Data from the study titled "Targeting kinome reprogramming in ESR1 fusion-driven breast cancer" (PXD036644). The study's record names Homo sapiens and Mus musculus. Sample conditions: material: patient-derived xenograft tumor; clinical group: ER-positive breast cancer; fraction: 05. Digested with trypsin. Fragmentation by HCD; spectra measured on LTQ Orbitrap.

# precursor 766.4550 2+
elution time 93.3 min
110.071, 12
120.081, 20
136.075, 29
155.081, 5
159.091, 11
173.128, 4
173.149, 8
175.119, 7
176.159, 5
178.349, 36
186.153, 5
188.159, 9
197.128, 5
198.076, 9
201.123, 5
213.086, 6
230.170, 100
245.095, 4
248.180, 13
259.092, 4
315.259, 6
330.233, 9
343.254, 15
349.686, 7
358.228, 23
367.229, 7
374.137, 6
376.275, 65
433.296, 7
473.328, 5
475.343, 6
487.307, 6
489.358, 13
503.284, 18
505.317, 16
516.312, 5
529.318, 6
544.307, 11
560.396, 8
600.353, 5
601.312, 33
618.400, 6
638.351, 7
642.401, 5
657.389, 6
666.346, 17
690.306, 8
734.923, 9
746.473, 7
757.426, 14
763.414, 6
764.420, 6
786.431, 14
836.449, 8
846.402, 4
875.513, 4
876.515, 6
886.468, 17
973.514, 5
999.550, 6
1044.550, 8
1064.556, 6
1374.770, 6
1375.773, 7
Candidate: [TMT6plex]-QWLEWAIK[TMT6plex] (confidence 0.99)
Modifications: a TMT 6/10/11-plex tag on the N-terminus and a TMT 6/10/11-plex tag on K8; Chemical formula: C69[13C]8H116N14[15N]2O16; Mass error: -0.6 ppm; Intensity explained: 37%; Order not fixed by the main ion series: none
Interpreted peaks: 159.091 = immonium W, 230.170 = tag ion, 330.233 = a1, 358.228 = b1, 376.275 = y1, 489.358 = y2, 516.312 = a2, 544.307 = b2, 560.396 = y3, 657.389 = b3, 746.473 = y4, 786.431 = b4, 875.513 = y5